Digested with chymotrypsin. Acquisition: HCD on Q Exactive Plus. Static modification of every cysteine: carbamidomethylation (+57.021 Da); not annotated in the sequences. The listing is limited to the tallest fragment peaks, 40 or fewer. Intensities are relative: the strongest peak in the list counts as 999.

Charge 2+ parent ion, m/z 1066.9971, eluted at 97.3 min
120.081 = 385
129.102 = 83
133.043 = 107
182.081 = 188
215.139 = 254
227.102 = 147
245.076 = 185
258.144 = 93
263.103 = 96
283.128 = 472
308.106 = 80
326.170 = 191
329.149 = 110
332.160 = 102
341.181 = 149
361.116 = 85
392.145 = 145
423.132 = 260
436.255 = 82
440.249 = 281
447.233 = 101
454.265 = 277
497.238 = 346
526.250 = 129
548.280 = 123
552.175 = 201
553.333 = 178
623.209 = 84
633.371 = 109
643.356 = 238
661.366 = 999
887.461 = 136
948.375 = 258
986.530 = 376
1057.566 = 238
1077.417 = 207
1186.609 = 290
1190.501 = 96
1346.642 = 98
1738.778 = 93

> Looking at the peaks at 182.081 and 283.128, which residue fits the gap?
The residue matching the gap of 101.047 is threonine (T), residue mass 101.048.

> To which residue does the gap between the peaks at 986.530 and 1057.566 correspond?
A residue mass of 71.037, that of alanine (A), matches the observed gap of 71.036.

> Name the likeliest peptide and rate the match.
KGNFTLPEVAECFDEITY (99%)

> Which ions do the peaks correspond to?
120.08  immonium F
133.04  immonium C(cam)
182.08  y(1)+
215.14  int TL
227.10  int PE
245.08  int DE
263.10  int FD
283.13  y(2)+
308.11  int CF
326.17  int PEV
361.12  int AEC
392.15  int FDE
423.13  int CFD
447.23  b(4)+
526.25  int PEVAE
548.28  b(5)+
552.18  int ECFD
633.37  a(6)+
643.36  b(6)-H2O+
661.37  b(6)+
887.46  b(8)+
986.53  b(9)+
1057.57  b(10)+
1186.61  b(11)+
1346.64  b(12)+

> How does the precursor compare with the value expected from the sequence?
Theoretical m/z 1066.9959; mass error +1.1 ppm.

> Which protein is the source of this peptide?
Heterogeneous nuclear ribonucleoprotein U (HNRNPU, Q00839), residues 637 to 654.

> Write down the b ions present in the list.
b4, b5, b6, b8, b9, b10, b11 and b12.